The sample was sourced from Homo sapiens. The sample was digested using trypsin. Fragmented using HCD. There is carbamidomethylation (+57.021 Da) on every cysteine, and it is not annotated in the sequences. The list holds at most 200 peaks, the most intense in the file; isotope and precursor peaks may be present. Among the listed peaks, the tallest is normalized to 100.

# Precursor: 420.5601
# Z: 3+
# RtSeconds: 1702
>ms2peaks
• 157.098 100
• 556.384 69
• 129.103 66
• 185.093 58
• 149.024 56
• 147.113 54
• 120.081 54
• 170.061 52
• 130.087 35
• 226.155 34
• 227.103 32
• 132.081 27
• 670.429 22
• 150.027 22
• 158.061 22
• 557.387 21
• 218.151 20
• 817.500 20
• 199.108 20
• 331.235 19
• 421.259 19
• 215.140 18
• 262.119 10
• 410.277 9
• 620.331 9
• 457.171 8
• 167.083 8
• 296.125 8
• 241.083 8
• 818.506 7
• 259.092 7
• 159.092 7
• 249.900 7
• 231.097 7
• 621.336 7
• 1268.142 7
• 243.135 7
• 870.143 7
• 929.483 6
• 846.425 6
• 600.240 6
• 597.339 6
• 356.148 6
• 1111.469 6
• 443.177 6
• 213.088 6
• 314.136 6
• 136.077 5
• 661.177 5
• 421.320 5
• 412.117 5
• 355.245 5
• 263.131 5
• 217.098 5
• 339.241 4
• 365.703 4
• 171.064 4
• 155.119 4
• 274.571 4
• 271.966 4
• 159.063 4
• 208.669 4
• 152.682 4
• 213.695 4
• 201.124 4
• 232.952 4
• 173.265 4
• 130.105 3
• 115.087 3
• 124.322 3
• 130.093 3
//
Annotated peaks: 120.081 (Imm-F), 129.103 (y1-H2O), 130.087 (y1-NH3), 130.105 (y1-H2O 13C), 147.113 (y1), 157.098 (a2), 167.083 (b2-H2O), 185.093 (b2), 199.108 (internal PE-CO), 201.124 (y2-NH3), 218.151 (y2), 226.155 (internal PK), 227.103 (internal PE), 231.097 (internal EE-CO), 241.083 (internal EE-H2O), 259.092 (internal EE), 262.119 (internal FN), 296.125 (b3-H2O), 314.136 (b3), 331.235 (y3), 339.241 (internal PKL), 356.148 (internal PEE), 410.277 (internal PKLA), 443.177 (b4), 556.384 (y5), 557.387 (y5 13C), 670.429 (y6), 817.500 (y7), 818.506 (y7 13C)
Best hit: SPEEFNPKLAK
Conf.: 99%
Mods: none | Error: +2.2 ppm | Bond coverage: 8 of 10 | Species: Homo sapiens